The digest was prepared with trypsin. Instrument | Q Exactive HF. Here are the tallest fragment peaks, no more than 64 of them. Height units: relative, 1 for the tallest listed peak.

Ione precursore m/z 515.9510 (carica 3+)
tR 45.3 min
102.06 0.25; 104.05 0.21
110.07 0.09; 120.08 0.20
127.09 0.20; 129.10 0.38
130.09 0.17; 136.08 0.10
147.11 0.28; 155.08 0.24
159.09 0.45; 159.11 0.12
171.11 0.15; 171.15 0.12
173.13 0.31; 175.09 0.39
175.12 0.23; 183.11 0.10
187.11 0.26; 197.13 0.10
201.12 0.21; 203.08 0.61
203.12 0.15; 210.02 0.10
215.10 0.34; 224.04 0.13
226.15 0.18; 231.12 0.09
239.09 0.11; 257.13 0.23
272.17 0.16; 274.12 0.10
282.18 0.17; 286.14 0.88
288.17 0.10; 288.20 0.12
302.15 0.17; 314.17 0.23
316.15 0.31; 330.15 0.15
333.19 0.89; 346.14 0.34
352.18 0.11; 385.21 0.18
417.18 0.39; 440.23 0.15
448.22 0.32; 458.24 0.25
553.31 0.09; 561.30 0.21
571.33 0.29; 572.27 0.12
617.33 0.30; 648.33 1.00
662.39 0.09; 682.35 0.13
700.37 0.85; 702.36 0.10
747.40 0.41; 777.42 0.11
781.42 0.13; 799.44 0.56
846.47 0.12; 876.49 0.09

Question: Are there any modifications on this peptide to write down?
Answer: No, none.

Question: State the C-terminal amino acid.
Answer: Lysine, symbol K.

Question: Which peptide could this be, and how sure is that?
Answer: KPMTIEVVSLDWK
Conf.: almost certain

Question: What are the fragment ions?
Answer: 147.11 = y1 +K | 333.19 = y2 +W | 448.22 = y3 +D | 561.30 = y4 +L | 648.33 = y5 +S | 747.40 = y6 +V | 846.47 = y7 +V | 226.15 = b2 +KP | 458.24 = b4 +MT | 571.33 = b5 +I | 700.37 = b6 +E | 799.44 = b7 +V | 129.10 = y1-H2O | 130.09 = y1-NH3 | 440.23 = b4-H2O | 553.31 = b5-H2O | 682.35 = b6-H2O | 781.42 = b7-H2O | 159.11 = VS-CO internal | 173.13 = SL-CO internal | 183.11 = SL-H2O internal | 187.11 = VS internal | 201.12 = SL internal | 316.15 = SLD internal | 330.15 = PMT internal | 572.27 = PMTIE internal | 102.06 = Imm-E | 104.05 = Imm-M | 159.09 = Imm-W

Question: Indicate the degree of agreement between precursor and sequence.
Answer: m/z calculated: 515.9497. Resulting error: +2.5 ppm.

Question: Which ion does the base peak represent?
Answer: The peak at m/z 648.33 belongs to y5, i.e. the last 5 residues (SLDWK), charge 1+.

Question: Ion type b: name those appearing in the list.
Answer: b2, b4, b5, b6 and b7.